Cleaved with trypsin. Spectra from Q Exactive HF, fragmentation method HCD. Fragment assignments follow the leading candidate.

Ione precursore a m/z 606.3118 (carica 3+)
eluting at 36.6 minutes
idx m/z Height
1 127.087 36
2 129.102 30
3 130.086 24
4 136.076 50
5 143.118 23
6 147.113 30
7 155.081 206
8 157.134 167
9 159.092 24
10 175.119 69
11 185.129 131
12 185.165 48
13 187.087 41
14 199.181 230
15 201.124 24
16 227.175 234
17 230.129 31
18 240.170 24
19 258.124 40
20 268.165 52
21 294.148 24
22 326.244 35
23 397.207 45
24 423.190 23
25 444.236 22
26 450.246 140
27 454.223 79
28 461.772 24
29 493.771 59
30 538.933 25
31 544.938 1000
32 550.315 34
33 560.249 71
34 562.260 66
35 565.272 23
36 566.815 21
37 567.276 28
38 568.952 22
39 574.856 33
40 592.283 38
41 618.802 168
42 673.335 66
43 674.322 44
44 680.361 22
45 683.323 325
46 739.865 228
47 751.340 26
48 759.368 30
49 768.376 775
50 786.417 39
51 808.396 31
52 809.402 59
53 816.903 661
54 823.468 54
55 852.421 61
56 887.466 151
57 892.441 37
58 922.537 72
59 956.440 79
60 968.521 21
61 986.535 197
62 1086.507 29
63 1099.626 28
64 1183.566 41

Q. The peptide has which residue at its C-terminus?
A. That is arginine (R).

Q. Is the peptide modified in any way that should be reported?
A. No modifications to list.

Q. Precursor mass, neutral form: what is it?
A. The calculation (m/z − 1.00728) × 3 returns 1815.914 Da.

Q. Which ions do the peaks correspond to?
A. {"175.119": "y1 +R", "450.246": "y3 +FQ", "565.272": "y4 +D", "751.340": "y6 +GE", "454.223": "y7++ +R", "562.260": "y9++ +TD", "618.802": "y10++ +L", "683.323": "y11++ +E", "739.865": "y12++ +I", "768.376": "y13++ +G", "816.903": "y14++ +P", "544.938": "y14+++", "852.421": "y15++ +A", "185.129": "b2 +IA", "674.322": "y11-H2O++", "759.368": "y13-H2O++", "808.396": "y14-NH3++", "157.134": "a2", "127.087": "internal PG-CO", "155.081": "internal PG", "268.165": "internal PGI", "397.207": "internal PGIE"}

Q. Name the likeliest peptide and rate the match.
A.
* IAPGIELTDRGEDFQR - 99%
Further peaks fit a co-eluting peptide: ILVTLLHEM[Oxidation]K/2 at m/z 606.85, with y1 147.113, b2 227.175, y2 294.148, b3 326.244, y3 423.190, y4 560.249, y5 673.335, y6 786.417, y7 887.466, y8 986.535